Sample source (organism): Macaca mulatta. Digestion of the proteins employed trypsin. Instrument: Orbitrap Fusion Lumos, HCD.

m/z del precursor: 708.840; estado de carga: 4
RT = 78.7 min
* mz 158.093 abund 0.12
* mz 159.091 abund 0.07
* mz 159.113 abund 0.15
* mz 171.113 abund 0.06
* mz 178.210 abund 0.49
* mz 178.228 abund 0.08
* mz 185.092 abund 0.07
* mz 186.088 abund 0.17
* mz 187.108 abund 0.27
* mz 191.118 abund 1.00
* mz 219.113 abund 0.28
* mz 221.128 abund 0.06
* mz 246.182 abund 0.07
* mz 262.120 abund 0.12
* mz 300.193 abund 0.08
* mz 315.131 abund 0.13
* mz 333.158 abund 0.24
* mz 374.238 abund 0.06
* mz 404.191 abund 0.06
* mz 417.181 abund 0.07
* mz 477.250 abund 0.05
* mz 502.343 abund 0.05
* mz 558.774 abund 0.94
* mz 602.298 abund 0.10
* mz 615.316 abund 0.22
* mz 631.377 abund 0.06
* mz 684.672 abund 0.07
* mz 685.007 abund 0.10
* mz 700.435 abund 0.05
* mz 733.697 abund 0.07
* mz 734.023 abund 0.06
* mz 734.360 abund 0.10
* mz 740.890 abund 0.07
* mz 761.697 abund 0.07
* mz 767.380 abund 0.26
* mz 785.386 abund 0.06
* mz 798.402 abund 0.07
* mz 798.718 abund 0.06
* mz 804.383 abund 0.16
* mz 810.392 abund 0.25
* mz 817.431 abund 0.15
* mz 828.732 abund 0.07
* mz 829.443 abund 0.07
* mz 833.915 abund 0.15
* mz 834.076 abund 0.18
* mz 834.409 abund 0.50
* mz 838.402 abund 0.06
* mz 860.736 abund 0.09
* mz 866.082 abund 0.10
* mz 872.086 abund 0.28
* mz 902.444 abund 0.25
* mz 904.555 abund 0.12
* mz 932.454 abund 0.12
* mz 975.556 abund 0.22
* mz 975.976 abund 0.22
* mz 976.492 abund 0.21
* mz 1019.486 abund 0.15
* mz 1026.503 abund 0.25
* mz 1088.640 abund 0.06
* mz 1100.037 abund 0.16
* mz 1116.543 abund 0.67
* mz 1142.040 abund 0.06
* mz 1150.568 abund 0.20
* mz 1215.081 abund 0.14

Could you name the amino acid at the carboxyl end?
K, lysine.

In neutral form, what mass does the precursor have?
Using (m/z − 1.00728) × 4, the mass is 2831.331 Da.

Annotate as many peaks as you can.
mz,ion
246.182,y2+
374.238,y3+
502.343,y4+
631.377,y5+
975.556,y8+
1088.640,y9+
740.890,y12++
798.402,y13++
833.915,y14++
902.444,y15++
975.976,y16++
1026.503,y17++
684.672,y17+++
1100.037,y18++
733.697,y18+++
1150.568,y19++
767.380,y19+++
1215.081,y20++
810.392,y20+++
834.076,y21+++
872.086,y22+++
219.113,b2+
333.158,b3+
404.191,b4+
1142.040,y19-NH3++
191.118,a2+
158.093,internal NA-CO
186.088,internal NA
262.120,internal FN
315.131,internal NAE
685.007,y17+++ M+1
834.409,y21+++ M+1

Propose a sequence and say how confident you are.
1. AFNAETFTFHADMC[+57.0215]TLSEKEKQVK (0.99)

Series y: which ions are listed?
y2, y3, y4, y5, y8, y9, y12, y13, y14, y15, y16, y17, y18, y19, y20, y21 and y22.